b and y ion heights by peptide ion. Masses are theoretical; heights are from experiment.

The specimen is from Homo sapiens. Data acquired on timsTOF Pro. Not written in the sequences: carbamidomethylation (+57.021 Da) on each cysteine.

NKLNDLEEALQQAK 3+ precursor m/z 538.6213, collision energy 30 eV
	243.145   22 = b2
	293.153   19 = b5 2+
	346.208   26 = y3
	356.229   46 = b3
	470.272   21 = b4
	474.267   49 = y4
	585.299   100 = b5
	587.351   78 = y5
	658.388   43 = y6
	698.383   15 = b6
	734.376   14 = b13 2+
	787.431   66 = y7
	827.426   24 = b7
	916.473   12 = y8
	956.468   24 = b8
	1027.505   10 = b9
	1029.557   15 = y9
	1268.648   6 = b11

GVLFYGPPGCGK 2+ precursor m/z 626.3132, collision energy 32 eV
	417.250   100 = b4
	421.186   56 = y4
	518.239   46 = y5
	580.313   69 = b5
	615.292   64 = y6
	637.334   67 = b6
	672.313   70 = y7
	835.377   68 = y8
	982.445   22 = y9

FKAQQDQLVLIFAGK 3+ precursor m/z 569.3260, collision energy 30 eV
	374.242   38 = y7 2+
	422.240   100 = y4
	535.324   24 = y5
	586.327   28 = b10 2+
	603.325   12 = b5
	648.408   48 = y6
	718.352   25 = b6
	747.476   28 = y7
	779.951   30 = y14 2+
	846.410   33 = b7
	860.560   26 = y8
	959.495   25 = b8
	988.619   24 = y9
	1058.563   20 = b9
	1171.647   4 = b10

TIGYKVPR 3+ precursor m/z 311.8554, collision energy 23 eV
	272.160   19 = b3
	272.172   45 = y2
	360.214   29 = y6 2+
	371.240   23 = y3
	499.335   100 = y4
	662.387   16 = b6
	662.398   21 = y5
	719.420   18 = y6

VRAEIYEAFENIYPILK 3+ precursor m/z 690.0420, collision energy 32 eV
	470.334   83 = y4
	540.280   90 = b9 2+
	633.397   51 = y5
	732.404   39 = b6
	860.524   11 = y7
	861.446   46 = b7
	932.484   11 = b8
	989.567   33 = y8
	1079.552   22 = b9
	1208.595   27 = b10
	1322.638   100 = b11

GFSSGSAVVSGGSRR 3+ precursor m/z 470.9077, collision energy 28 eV
	292.129   56 = b3
	310.167   71 = y6 2+
	359.701   94 = y7 2+
	488.270   73 = y10 2+
	516.781   93 = y11 2+
	560.297   60 = y12 2+
	603.813   100 = y13 2+
	619.327   26 = y6
	718.395   40 = y7

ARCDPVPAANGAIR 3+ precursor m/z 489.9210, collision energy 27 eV
	300.632   9 = b5 2+
	385.219   100 = y8 2+
	503.203   55 = b4
	530.305   96 = y5
	600.256   55 = b5
	601.342   80 = y6
	699.324   22 = b6
	769.432   61 = y8

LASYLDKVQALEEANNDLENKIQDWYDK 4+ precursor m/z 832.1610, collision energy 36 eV
	262.140   67 = y2
	272.160   72 = b3
	425.203   43 = y3
	435.224   26 = b4
	445.753   37 = b8 2+
	509.782   100 = b9 2+
	545.301   42 = b10 2+
	548.277   37 = y8 2+
	548.308   31 = b5
	605.299   60 = y9 2+
	611.282   44 = y4
	663.335   28 = b6
	666.364   26 = b12 2+
	669.820   48 = y10 2+
	726.309   26 = y5
	726.362   63 = y11 2+
	766.404   60 = b14 2+
	783.875   63 = y12 2+
	791.430   30 = b7
	823.425   39 = b15 2+
	840.897   12 = y13 2+
	854.368   46 = y6
	880.447   33 = b16 2+
	890.498   56 = b8
	897.918   44 = y14 2+
	933.437   41 = y15 2+
	967.452   23 = y7
	997.958   57 = y16 2+
	1018.557   20 = b9
	1062.479   53 = y17 2+
	1089.594   46 = b10
	1095.547   27 = y8
	1119.021   55 = y18 2+
	1154.540   40 = y19 2+
	1202.678   30 = b11
	1209.590   16 = y9
	1218.569   31 = y20 2+
	1236.635   42 = b22 2+
	1332.151   26 = y22 2+
	1451.717   15 = y11

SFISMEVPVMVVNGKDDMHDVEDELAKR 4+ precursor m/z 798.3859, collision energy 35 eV
	235.108   63 = b2
	348.192   100 = b3
	435.224   52 = b4
	487.335   31 = y4
	616.378   44 = y5
	671.825   48 = y11 2+
	695.307   55 = b6
	729.338   60 = y12 2+
	794.375   80 = b7
	936.431   50 = y16 2+
	985.965   42 = y17 2+
	1035.500   72 = y18 2+
	1074.543   7 = y9
	1101.020   37 = y19 2+
	1199.080   78 = y21 2+